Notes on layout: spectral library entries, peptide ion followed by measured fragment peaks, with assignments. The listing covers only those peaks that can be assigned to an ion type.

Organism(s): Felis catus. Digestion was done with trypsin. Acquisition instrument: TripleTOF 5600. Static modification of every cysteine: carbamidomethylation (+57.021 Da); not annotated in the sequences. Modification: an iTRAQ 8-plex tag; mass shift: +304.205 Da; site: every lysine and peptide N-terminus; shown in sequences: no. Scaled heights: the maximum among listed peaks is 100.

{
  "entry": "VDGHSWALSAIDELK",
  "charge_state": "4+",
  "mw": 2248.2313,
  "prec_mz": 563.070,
  "peakList": [[102.056,23,"imm. E"],[110.072,64,"imm. H"],[159.093,49,"imm. W"],[272.158,20,"ALS internal"],[305.212,58,"whole tag"],[404.279,46,"b1"],[451.324,100,"y1"],[519.308,44,"b2"],[520.268,37,"b7-H2O++"],[576.328,40,"b3"],[713.383,27,"b4"],[725.414,71,"y10++"],[800.417,47,"b5"],[986.487,25,"b6"],[1057.542,76,"b7"],[1239.623,41,"b9-H2O"]]
}
Confidence: 90%

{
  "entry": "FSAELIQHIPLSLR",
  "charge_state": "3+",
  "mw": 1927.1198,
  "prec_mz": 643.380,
  "peakList": [[110.069,30,"imm. H"],[175.116,17,"y1"],[288.198,15,"y2"],[358.200,12,"y3-NH3"],[424.285,11,"a1"],[452.273,25,"b1"],[511.310,11,"a2"],[539.304,23,"b2"],[568.335,29,"y5-NH3"],[585.377,100,"y5"],[592.344,11,"b3-H2O"],[610.360,30,"b3"],[698.461,39,"y6"],[739.387,63,"b4"],[835.505,37,"y7"],[852.480,52,"b5"],[1076.660,14,"y9"],[1093.597,19,"b7"]]
}
Confidence: 99%

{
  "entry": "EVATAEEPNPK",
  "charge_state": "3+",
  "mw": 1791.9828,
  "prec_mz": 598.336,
  "peakList": [[274.684,44,"y2++"],[406.257,31,"a1"],[434.249,94,"b1"],[451.311,81,"y1"],[505.327,31,"a2"],[533.325,75,"b2"],[548.369,100,"y2"],[705.403,44,"b4"],[776.443,31,"b5"],[905.473,27,"b6"],[1017.547,21,"y6"],[1034.533,83,"b7"]]
}
Confidence: 99%